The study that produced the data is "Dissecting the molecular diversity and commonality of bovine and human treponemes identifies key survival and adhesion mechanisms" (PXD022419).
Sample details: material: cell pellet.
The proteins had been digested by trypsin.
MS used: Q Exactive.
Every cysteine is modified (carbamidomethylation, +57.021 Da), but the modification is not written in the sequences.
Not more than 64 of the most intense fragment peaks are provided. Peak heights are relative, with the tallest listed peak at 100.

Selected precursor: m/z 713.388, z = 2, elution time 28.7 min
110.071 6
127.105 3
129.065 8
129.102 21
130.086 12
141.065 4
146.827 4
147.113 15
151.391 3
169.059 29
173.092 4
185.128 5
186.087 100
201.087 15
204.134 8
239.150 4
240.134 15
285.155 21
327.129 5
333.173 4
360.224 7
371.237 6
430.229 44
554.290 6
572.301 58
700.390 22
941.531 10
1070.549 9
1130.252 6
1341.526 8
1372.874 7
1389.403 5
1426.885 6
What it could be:
* GQVAELQKPDNVK (prob. 0.99)
PTMs: none; Intensity explained: 63%; Bonds covered: 6 of 12; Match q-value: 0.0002
Peak annotations:
y1-H2O: 129.10
y1-NH3: 130.09
y1: 147.11
b2-NH3: 169.06
internal AE-CO: 173.09
b2: 186.09
internal AE: 201.09
b3: 285.16
internal PDN: 327.13
y3: 360.22
y5-H2O: 554.29
y5: 572.30
y8: 941.53